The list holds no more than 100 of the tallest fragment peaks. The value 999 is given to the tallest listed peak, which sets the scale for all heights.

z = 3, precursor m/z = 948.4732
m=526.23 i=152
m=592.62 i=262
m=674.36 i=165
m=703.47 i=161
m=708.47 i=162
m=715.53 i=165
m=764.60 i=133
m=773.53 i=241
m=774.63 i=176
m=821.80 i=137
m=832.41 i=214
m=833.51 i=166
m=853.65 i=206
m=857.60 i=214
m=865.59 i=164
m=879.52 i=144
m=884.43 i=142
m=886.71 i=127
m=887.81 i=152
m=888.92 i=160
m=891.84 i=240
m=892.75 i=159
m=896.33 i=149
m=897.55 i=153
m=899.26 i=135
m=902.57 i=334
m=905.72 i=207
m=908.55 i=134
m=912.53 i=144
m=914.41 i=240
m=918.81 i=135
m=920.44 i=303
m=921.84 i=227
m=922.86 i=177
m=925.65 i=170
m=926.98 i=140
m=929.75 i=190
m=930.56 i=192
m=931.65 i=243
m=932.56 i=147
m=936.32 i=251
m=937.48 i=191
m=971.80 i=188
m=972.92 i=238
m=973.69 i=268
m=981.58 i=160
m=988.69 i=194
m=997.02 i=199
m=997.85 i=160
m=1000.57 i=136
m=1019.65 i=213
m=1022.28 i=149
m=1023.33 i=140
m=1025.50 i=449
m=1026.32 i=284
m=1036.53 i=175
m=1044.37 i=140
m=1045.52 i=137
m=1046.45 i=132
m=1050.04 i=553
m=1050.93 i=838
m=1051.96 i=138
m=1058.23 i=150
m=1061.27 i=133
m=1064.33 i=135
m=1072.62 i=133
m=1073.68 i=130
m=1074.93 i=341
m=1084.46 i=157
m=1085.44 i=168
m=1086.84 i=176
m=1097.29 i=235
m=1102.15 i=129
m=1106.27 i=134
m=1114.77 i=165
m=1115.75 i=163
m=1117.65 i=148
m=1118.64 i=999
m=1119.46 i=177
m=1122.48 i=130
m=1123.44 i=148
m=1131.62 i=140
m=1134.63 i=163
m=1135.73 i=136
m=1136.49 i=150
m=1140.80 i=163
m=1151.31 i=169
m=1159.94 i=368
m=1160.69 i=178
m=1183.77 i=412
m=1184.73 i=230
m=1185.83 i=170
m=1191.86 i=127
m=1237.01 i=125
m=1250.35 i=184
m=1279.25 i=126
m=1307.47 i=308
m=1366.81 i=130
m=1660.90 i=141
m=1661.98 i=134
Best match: VVAQGAPYTWENLCQPLAEVDDVLGR (fairly high)
Formula: C126H195N33O40S; Mass error: +0.6 ppm; Bonds covered: 11 of 25; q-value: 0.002; Observed mass: 2842.398 Da; Residues the ladder does not order: V1-A6, P7-E11, C14-Q15, D21-V23, L24-R26
Assigned peaks: [(674.36, "y6"), (773.53, "y7"), (902.57, "y8"), (973.69, "y9"), (1086.84, "y10"), (1183.77, "y11"), (764.60, "y14++"), (821.80, "y15++"), (1159.94, "y20++"), (715.53, "b13++"), (1660.90, "b15"), (879.52, "b16++"), (936.32, "b17++"), (971.80, "b18++"), (1250.35, "b23++"), (1184.73, "y11 isotope"), (1661.98, "b15 isotope")]

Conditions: The digesting enzyme was trypsin. Peptides were fragmented with CID and the spectra were recorded on LTQ Orbitrap Elite. Fragment masses are of low resolution, good to about 0.5 m/z.